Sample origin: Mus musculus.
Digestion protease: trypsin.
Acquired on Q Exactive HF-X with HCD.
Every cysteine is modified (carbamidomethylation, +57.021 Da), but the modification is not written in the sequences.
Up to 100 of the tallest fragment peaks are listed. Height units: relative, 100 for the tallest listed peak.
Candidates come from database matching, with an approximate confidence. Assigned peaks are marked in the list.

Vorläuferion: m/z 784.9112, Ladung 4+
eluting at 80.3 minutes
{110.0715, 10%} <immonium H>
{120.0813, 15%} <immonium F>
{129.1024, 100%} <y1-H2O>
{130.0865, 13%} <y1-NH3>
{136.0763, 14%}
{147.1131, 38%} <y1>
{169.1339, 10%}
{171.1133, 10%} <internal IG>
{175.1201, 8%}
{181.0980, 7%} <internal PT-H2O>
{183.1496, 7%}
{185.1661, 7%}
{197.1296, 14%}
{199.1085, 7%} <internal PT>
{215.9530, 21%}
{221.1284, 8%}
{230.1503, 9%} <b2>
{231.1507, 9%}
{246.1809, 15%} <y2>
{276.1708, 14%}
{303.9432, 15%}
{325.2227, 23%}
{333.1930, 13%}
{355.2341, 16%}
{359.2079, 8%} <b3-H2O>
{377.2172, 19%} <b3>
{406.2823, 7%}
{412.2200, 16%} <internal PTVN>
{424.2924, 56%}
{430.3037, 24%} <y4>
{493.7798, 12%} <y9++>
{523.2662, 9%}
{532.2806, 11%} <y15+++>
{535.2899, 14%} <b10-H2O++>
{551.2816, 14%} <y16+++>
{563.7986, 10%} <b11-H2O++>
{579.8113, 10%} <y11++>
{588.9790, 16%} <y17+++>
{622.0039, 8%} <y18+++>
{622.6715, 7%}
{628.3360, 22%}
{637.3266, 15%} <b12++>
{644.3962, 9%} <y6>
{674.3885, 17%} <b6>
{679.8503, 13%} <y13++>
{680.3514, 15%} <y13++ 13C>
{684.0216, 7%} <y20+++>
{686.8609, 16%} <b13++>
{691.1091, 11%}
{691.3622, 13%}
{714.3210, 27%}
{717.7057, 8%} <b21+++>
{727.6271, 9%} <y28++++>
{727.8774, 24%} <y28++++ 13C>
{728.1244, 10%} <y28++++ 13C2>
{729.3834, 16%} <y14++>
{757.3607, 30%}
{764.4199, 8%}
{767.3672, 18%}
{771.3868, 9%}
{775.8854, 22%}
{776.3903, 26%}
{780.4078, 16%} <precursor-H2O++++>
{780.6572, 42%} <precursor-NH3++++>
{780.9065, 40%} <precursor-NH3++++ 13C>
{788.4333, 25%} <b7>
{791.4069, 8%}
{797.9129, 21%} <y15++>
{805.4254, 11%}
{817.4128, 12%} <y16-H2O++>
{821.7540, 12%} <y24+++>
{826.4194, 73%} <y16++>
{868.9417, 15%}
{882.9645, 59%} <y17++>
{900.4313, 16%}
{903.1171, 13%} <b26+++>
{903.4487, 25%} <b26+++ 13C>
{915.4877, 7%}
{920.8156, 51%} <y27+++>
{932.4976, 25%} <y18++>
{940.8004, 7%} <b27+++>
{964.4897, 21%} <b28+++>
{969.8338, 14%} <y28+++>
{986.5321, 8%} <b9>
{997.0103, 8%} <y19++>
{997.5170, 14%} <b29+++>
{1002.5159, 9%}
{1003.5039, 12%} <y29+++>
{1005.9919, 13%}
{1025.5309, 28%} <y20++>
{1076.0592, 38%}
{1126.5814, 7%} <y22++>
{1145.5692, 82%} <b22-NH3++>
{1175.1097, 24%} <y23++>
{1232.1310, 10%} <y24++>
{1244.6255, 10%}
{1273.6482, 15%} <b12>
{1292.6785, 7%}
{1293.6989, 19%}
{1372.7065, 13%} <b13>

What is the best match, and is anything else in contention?
KTFPTVNPTTGEVIGHVAEGDRADVDLAVK
Confidence: confident